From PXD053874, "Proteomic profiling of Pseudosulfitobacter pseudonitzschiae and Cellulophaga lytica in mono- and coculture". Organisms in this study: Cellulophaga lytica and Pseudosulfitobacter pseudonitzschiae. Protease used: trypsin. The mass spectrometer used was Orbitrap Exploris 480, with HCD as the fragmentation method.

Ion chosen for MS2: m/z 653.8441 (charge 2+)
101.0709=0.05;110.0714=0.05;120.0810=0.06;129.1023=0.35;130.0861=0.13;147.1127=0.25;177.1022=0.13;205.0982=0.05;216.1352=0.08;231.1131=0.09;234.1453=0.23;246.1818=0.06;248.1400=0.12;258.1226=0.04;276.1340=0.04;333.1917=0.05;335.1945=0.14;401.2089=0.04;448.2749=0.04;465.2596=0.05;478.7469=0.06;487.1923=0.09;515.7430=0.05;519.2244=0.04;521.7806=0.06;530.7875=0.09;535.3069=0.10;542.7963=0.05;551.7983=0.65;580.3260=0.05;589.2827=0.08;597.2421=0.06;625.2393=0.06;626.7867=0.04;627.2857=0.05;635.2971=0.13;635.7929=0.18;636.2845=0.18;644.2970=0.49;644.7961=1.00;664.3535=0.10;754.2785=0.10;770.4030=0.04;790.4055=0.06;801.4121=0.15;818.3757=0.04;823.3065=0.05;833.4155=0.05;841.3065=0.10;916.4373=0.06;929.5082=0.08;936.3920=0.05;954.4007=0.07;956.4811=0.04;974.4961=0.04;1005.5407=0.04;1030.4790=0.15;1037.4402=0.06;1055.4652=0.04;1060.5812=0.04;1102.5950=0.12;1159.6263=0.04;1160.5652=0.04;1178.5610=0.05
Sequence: GFPSKKEEAWK (0.98)
Mods: none | Chemical formula: C61H91N15O17 | Monoisotopic mass: 1305.6717 Da | Protein match: FeS assembly protein SufD (Celly_1515, F0R9K7) | Residues: 56-66 | Protein's organism: Cellulophaga lytica | Observed mass: 1305.674 Da | Stretches of unproven order: G1-F2, S4-K5, K6-A9
Annotation: Imm-F 120.08; y1-H2O 129.10; y1-NH3 130.09; y1 147.11; a2 177.10; b2 205.10; y2 333.19; b9-H2O(2+) 478.75; y9-H2O(2+) 542.80; y9(2+) 551.80; y5-H2O 644.30; y6 790.41; b9-H2O 956.48; b9 974.50; y8 1005.54; y9 1102.60; b10 1160.57
Probably mixed in: QFNDHESLTSK [z=2] - y2 234.15; b2 276.13; y3 335.19; y4 448.27; y5 535.31; y6 664.35; y7 801.41; y8 916.44; y9 1030.48